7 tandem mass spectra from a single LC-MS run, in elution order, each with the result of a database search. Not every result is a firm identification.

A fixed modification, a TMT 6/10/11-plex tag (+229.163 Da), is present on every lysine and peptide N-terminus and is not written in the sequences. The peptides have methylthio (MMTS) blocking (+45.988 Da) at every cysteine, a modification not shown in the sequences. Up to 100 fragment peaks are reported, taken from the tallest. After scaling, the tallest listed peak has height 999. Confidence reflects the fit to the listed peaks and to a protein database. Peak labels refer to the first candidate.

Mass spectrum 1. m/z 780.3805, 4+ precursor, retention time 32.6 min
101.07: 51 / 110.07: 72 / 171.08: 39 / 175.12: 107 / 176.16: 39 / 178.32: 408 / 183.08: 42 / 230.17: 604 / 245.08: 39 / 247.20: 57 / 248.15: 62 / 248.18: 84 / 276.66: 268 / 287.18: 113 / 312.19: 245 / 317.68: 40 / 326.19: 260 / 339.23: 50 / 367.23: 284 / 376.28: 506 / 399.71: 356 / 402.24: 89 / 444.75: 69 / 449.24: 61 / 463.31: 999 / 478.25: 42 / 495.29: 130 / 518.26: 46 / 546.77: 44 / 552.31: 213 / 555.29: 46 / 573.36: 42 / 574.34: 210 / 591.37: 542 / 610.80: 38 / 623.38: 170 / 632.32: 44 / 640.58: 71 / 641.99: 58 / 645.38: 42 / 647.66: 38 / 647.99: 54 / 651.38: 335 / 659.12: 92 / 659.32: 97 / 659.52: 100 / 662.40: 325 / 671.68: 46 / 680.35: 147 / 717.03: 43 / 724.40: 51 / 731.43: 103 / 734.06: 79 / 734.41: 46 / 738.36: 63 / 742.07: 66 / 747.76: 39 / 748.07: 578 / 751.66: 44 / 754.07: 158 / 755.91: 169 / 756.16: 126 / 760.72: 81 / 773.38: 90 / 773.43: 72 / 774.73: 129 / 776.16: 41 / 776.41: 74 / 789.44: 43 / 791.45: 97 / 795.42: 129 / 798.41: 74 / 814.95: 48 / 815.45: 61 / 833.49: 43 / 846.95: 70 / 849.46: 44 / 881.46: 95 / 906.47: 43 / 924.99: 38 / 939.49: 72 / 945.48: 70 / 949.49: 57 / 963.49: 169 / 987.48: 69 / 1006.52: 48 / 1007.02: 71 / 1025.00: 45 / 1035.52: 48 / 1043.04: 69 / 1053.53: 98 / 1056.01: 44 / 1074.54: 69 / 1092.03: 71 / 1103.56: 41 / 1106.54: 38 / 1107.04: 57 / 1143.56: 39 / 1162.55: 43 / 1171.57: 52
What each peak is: 376.28 = y1 +K, 463.31 = y2 +S, 591.37 = y3 +Q, 662.40 = y4 +A, 791.45 = y5 +E, 906.47 = y6 +D, 963.49 = y7 +G, 659.32 = y13(3+), 367.23 = b1 +H, 495.29 = b2 +Q, 248.15 = b2(2+), 552.31 = b3 +G, 276.66 = b3(2+), 651.38 = b4 +V, 326.19 = b4(2+), 798.41 = b5 +M[Oxidation], 399.71 = b5(2+), 449.24 = b6(2+) +V, 573.36 = y3-H2O, 574.34 = y3-NH3, 287.18 = y3-H2O(2+), 645.38 = y4-NH3, 773.43 = y5-H2O, 945.48 = y7-H2O, 317.68 = b4-NH3(2+), 734.41 = b5-CH4SO, 339.23 = a1, 623.38 = a4, 245.08 = internal DE, 101.07 = imm Q, 110.07 = imm H, 230.17 = tag ion
Peptide call: HQGVM[Oxidation]VGMGQ[Deamidated]KDCYVGDEAQSK as its M+1 isotope - 0.70; or HQGVM[Oxidation]VGMGQKDCYVGDEAQSK as its M+2 isotope - 0.20
The extra dalton could be deamidation or an isotope peak.

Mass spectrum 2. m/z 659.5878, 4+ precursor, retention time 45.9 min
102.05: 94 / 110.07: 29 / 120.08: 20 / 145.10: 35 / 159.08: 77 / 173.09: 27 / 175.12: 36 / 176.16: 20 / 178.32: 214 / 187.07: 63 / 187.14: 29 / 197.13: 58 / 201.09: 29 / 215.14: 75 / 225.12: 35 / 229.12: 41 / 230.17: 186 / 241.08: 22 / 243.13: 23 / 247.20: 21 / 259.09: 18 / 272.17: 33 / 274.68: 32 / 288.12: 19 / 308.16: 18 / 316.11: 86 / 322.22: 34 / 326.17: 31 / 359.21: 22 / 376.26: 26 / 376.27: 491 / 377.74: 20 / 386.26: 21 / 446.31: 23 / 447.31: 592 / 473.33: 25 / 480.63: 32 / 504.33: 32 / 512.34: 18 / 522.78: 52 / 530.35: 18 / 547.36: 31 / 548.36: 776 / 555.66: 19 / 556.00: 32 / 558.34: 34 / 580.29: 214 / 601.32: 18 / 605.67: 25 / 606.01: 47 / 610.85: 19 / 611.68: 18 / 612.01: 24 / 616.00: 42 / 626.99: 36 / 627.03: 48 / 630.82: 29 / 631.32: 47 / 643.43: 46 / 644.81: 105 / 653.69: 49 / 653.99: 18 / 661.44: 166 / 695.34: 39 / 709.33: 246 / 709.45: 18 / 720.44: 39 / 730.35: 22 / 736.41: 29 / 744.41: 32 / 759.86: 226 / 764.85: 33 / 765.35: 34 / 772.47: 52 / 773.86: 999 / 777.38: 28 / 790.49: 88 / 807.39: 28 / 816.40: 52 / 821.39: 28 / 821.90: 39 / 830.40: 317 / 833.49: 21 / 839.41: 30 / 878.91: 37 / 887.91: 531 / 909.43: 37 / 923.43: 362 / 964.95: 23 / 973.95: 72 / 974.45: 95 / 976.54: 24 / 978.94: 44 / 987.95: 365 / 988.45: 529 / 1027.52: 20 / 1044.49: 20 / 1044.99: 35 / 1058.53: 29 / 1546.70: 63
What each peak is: 376.27 = y1 +K, 447.31 = y2 +A, 548.36 = y3 +T, 274.68 = y3(2+), 661.44 = y4 +L, 790.49 = y5 +E, 976.54 = y7 +N[Deamidated]A, 359.21 = b1 +E, 522.78 = b7(2+), 580.29 = b8(2+) +D, 644.81 = b9(2+) +E, 709.33 = b10(2+) +E, 1546.70 = b11 +E, 773.86 = b11(2+), 830.40 = b12(2+) +I, 887.91 = b13(2+) +N[Deamidated], 923.43 = b14(2+) +A, 987.95 = b15(2+) +E, 1044.49 = b16(2+) +L, 530.35 = y3-H2O, 643.43 = y4-H2O, 322.22 = y4-H2O(2+), 772.47 = y5-H2O, 1027.52 = b7-NH3, 764.85 = b11-H2O(2+), 821.39 = b12-H2O(2+), 878.91 = b13-H2O(2+), 978.94 = b15-H2O(2+), 145.10 = internal TA-CO, 159.08 = internal N[Deamidated]A-CO, 173.09 = internal TA, 187.07 = internal N[Deamidated]A, 187.14 = internal LT-CO, 197.13 = internal LT-H2O, 201.09 = internal AE, 215.14 = internal LT, 225.12 = internal EI-H2O, 229.12 = internal IN[Deamidated], 241.08 = internal EE-H2O, 243.13 = internal EI, 259.09 = internal EE, 316.11 = internal AED, 102.05 = imm E, 230.17 = tag ion, 765.35 = b11-H2O(2+)+i, 821.90 = b12-H2O(2+)+i, 988.45 = b15(2+)+i, 1044.99 = b16(2+)+i
Peptide call: EVTERAEDEEEIN[Deamidated]AELTAK - 0.99

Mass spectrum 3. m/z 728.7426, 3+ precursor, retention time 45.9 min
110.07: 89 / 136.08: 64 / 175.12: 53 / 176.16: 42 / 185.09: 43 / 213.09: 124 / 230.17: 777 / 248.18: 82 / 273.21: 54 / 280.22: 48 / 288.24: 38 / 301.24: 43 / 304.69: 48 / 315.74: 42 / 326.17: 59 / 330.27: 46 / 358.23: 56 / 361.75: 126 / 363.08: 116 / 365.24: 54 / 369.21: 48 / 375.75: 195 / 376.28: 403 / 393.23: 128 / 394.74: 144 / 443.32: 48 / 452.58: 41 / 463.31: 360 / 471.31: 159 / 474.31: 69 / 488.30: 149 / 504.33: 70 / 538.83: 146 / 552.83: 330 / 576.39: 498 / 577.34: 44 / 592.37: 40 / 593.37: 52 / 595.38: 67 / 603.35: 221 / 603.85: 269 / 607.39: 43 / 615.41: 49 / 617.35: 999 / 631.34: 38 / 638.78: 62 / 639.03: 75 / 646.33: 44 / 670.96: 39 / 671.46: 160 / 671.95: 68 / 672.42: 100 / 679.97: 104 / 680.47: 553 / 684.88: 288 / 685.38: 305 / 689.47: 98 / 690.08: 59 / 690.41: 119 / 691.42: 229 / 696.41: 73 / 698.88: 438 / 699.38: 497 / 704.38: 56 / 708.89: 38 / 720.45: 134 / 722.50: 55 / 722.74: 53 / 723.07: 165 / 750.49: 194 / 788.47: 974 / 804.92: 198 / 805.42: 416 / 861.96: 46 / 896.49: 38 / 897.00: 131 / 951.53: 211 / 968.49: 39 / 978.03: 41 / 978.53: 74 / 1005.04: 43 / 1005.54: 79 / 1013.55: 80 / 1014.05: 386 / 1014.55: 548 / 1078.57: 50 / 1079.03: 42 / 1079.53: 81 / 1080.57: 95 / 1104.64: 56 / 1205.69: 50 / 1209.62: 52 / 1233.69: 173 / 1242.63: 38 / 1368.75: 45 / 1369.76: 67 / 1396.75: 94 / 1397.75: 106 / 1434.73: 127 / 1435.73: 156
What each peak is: 376.28 = y1 +K, 463.31 = y2 +S, 576.39 = y3 +L, 691.42 = y4 +D, 788.47 = y5 +P, 394.74 = y5(2+), 951.53 = y6 +Y, 1080.57 = y7 +E, 1209.62 = y8 +E, 1434.73 = y10 +PQ, 896.49 = y11(2+) +K, 393.23 = b1 +Y, 750.49 = b2 +K, 375.75 = b2(2+), 488.30 = b4(2+) +PQ, 1104.64 = b5 +E, 552.83 = b5(2+), 1233.69 = b6 +E, 617.35 = b6(2+), 1396.75 = b7 +Y, 698.88 = b7(2+), 804.92 = b9(2+) +PD, 365.24 = a1, 722.50 = a2, 1205.69 = a6, 1368.75 = a7, 722.74 = p-H2O(3+), 723.07 = p-NH3(3+), 185.09 = internal PD-CO, 213.09 = internal PD, 326.17 = internal PDL, 136.08 = imm Y, 230.17 = tag ion, 699.38 = b7(2+)+i, 1369.76 = a7+i, 1397.75 = b7+i, 1435.73 = y10+i
Peptide call: YKPQEEYPDLSK - 0.99

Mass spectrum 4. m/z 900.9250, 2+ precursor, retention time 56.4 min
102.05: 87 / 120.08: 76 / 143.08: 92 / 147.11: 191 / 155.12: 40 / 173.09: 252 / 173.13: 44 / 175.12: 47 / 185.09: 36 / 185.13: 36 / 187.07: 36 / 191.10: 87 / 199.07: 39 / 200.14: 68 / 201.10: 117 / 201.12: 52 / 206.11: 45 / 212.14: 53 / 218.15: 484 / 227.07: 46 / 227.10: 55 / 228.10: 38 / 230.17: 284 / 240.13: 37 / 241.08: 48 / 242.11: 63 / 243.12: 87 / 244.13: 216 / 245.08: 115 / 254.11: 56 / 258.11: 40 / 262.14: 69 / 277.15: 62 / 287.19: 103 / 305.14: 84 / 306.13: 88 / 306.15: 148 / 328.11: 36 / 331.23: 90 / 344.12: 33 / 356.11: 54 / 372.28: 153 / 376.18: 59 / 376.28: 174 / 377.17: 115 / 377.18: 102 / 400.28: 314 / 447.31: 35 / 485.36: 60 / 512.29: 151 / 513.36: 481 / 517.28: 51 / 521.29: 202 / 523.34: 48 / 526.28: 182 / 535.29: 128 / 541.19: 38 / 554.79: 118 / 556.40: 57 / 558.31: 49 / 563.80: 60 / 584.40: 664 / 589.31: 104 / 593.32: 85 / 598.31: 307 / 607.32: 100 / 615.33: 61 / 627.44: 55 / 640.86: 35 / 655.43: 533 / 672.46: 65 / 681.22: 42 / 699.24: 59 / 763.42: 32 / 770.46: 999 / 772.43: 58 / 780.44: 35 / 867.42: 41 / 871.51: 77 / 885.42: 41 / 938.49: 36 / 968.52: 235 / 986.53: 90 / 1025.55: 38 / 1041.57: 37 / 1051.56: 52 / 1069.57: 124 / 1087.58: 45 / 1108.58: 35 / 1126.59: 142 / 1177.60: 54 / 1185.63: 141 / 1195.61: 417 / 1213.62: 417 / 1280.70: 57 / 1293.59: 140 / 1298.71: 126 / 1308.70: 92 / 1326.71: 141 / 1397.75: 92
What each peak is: 175.12 = y1 +R, 287.19 = b1 +G, 400.28 = b2 +I, 513.36 = b3 +L, 584.40 = b4 +A, 655.43 = b5 +A, 770.46 = b6 +D, 986.53 = b8 +ES, 968.52 = b8-H2O, 372.28 = a2, 485.36 = a3, 556.40 = a4, 627.44 = a5, 258.11 = internal AAD, 102.05 = imm E, 230.17 = tag ion
Peptide call: GILAADESIGS[Phospho]MGNR as its M+1 isotope - 0.30; or GILAADES[Phospho]IGSMGNR as its M+1 isotope - 0.20; or GILAADESIGS[Phospho]MGN[Deamidated]R - 0.05

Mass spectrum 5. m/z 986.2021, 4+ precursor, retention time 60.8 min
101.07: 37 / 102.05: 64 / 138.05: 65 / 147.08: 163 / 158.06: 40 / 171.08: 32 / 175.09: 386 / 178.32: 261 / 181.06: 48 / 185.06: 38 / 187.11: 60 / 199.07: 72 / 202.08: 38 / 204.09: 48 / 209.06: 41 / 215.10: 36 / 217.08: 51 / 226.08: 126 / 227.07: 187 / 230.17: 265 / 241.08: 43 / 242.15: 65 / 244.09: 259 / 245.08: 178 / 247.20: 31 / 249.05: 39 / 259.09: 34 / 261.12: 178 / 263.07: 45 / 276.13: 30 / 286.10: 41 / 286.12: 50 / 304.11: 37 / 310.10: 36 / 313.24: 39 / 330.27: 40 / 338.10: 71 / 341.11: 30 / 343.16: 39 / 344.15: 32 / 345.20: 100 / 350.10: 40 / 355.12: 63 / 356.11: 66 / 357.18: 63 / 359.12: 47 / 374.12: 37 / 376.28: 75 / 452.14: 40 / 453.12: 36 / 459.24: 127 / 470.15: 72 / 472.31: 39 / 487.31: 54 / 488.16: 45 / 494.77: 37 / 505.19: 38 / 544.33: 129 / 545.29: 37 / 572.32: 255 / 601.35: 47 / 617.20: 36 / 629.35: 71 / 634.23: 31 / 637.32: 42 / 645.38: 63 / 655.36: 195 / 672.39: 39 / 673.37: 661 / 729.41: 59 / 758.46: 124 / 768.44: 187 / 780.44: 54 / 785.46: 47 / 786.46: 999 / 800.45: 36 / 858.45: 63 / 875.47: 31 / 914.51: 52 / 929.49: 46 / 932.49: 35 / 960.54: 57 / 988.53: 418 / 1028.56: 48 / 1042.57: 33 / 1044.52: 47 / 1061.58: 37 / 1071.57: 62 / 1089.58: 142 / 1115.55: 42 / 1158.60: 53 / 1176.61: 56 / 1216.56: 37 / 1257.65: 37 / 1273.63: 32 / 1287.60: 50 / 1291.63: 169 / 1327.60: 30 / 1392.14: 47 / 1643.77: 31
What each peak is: 147.08 = y1 +Q, 261.12 = y2 +N, 505.19 = y4 +DE, 634.23 = y5 +E, 345.20 = b1 +D, 459.24 = b2 +N, 572.32 = b3 +L, 673.37 = b4 +T, 786.46 = b5 +L, 988.53 = b6 +W[Oxidation], 1089.58 = b7 +T, 1176.61 = b8 +S, 1291.63 = b9 +D, 244.09 = y2-NH3, 488.16 = y4-NH3, 617.20 = y5-NH3, 655.36 = b4-H2O, 768.44 = b5-H2O, 1071.57 = b7-H2O, 1158.60 = b8-H2O, 1273.63 = b9-H2O, 544.33 = a3, 645.38 = a4, 758.46 = a5, 960.54 = a6, 1061.58 = a7, 187.11 = internal DV-CO, 215.10 = internal DV, 217.08 = internal ED-CO, 227.07 = internal ED-H2O, 241.08 = internal EE-H2O, 242.15 = internal LQ, 245.08 = internal ED, 259.09 = internal EE, 263.07 = internal DM[Oxidation], 286.10 = internal TSD-H2O, 304.11 = internal TSD, 341.11 = internal DEN-H2O, 343.16 = internal QDV, 344.15 = internal DVE, 350.10 = internal SDM[Oxidation], 356.11 = internal EDE-H2O, 357.18 = internal LQD, 359.12 = internal DEN, 374.12 = internal EDE, 472.31 = internal NK, 487.31 = internal KE, 601.35 = internal NKE, 672.39 = internal NKEA, 729.41 = internal EQNK, 101.07 = imm Q, 102.05 = imm E, 230.17 = tag ion
Peptide call: DNLTLW[Oxidation]TSDM[Oxidation]QGDGEEQNKEALQDVEDENQ - 0.40

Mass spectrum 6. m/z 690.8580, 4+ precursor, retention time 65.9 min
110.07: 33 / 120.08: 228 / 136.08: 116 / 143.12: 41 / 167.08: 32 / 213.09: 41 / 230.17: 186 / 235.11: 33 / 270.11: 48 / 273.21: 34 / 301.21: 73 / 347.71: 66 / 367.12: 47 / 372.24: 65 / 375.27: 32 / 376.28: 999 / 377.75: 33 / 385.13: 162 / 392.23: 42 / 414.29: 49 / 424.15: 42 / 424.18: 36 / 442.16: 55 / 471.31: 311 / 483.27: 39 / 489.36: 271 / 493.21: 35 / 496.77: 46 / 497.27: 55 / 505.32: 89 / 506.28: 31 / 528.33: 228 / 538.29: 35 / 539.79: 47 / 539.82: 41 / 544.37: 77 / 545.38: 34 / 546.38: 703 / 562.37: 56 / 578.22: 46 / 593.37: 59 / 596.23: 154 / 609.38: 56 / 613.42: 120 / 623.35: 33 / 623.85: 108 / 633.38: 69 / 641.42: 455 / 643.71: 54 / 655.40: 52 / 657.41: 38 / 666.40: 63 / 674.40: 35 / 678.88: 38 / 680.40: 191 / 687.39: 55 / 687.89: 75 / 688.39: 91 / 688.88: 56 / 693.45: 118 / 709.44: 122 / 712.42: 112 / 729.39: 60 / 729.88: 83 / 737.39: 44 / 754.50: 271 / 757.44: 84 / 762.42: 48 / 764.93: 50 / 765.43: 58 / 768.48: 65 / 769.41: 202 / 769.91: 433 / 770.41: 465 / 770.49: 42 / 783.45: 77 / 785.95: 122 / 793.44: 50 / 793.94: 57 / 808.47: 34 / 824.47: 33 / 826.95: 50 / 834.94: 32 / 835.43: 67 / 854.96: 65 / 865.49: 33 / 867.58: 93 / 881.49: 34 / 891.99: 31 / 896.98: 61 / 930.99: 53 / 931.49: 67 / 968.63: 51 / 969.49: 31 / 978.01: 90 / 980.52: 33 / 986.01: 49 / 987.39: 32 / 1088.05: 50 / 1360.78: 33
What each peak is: 376.28 = y1 +K, 623.35 = y9(2+), 769.41 = y11(2+) +YE, 301.21 = b1 +A, 372.24 = b2 +A, 471.31 = b3 +V, 655.40 = b5 +PS, 712.42 = b6 +G, 783.45 = b7 +A, 273.21 = a1, 136.08 = imm Y, 230.17 = tag ion, 623.85 = y9(2+)+i, 769.91 = y11(2+)+i, 770.41 = y11(2+)+2i
Peptide call: AAVPSGAS[Phospho]TGIYEALELRDGDK as its M+2 isotope - 0.55; or AAVPSGAST[Phospho]GIYEALELRDGDK as its M+2 isotope - 0.35
The doubt is over which residue is modified.

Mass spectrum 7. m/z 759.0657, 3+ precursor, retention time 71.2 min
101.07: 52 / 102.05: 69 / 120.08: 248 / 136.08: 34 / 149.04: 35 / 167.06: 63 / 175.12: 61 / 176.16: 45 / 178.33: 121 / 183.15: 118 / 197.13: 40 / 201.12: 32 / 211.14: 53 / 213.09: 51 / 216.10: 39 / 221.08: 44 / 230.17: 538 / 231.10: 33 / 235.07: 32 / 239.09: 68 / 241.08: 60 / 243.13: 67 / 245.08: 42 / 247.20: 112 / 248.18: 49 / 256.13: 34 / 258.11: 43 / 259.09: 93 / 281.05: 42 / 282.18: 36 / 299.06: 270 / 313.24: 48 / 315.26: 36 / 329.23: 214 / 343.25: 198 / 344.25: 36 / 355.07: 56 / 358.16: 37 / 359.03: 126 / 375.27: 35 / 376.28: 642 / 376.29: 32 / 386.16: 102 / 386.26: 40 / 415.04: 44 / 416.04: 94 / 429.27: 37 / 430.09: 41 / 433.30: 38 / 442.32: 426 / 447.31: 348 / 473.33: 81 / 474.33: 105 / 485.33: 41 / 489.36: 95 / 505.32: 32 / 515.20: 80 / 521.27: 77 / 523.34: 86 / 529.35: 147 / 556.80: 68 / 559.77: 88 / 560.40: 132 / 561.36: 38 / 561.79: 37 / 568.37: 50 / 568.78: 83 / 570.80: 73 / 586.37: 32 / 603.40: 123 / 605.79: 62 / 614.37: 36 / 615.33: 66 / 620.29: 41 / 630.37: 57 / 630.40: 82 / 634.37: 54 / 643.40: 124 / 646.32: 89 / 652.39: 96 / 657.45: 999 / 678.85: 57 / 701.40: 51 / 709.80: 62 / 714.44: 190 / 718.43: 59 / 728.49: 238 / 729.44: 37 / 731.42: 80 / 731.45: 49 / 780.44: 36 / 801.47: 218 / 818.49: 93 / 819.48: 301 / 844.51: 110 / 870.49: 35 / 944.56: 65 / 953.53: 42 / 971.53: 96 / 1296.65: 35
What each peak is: 376.28 = y1 +K, 447.31 = y2 +A, 560.40 = y3 +L, 657.45 = y4 +P, 329.23 = y4(2+), 343.25 = b1 +I, 442.32 = b2 +V, 529.35 = b3 +S, 643.40 = b4 +N, 714.44 = b5 +A, 801.47 = b6 +S, 315.26 = a1, 282.18 = internal PLA, 230.17 = tag ion
Peptide call: IVSNASCTTNCLSPLAK as its M+3 isotope - 0.90; or IVSNASCTTN[Deamidated]CLSPLAK as its M+2 isotope - 0.05
The extra dalton could be deamidation or an isotope peak.

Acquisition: The sample originates from Mus musculus. The sample: strain: C57BL/6J; material: quadriceps muscle; extract: TiO2 phosphopeptide enrichment (acetyl-lysine flow-through); sex: female; mixed groups: young, aged, aged + Corylin, pooled reference. Proteolytic enzyme: trypsin. The mass spectrometer was Orbitrap Fusion Lumos.